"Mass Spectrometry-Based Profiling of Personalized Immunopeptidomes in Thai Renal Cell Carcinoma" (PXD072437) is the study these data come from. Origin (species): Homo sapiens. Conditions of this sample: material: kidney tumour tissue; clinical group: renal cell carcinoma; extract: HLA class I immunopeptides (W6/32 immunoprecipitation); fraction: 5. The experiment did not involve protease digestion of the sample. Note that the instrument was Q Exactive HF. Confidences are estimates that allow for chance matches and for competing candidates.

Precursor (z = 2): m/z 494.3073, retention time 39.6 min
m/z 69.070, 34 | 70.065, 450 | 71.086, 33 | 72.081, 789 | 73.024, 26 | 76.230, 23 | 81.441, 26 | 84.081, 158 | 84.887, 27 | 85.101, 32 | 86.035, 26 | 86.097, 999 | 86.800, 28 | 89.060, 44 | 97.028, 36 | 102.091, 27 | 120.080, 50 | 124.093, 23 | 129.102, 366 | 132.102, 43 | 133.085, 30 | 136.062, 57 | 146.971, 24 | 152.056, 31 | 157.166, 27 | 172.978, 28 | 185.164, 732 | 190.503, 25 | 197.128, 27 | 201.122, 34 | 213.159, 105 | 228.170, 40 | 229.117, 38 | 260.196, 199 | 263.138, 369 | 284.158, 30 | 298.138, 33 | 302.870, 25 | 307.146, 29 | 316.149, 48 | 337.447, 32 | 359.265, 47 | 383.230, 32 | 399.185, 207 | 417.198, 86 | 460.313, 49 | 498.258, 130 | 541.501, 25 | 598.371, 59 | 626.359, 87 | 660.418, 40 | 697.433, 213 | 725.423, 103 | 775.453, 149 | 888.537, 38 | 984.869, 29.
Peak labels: 72.081 = imm V, 84.081 = imm K-NH3, 86.097 = imm L/I, 132.102 = y1, 185.164 = a2, 201.122 = int SL, 213.159 = b2, 228.170 = int VK, 229.117 = int ID, 260.196 = y2, 298.138 = int IDS-H2O, 316.149 = int IDS, 359.265 = y3, 417.198 = int DSLT, 460.313 = y4, 775.453 = y7, 888.537 = y8
Best hit: VIDSLTVKI
P(correct): 0.99
Next best: none close
Mods: none | Theoretical neutral mass: 986.6012 Da | Explained intensity: 55% | Cleavages seen: 6 of 8 | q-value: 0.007 | Protein match: Dolichyl-diphosphooligosaccharide--protein glycosyltransferase subunit 1 (RPN1, P04843) | Protein positions: 364-372 | Residues whose order the peaks leave open: D3-L5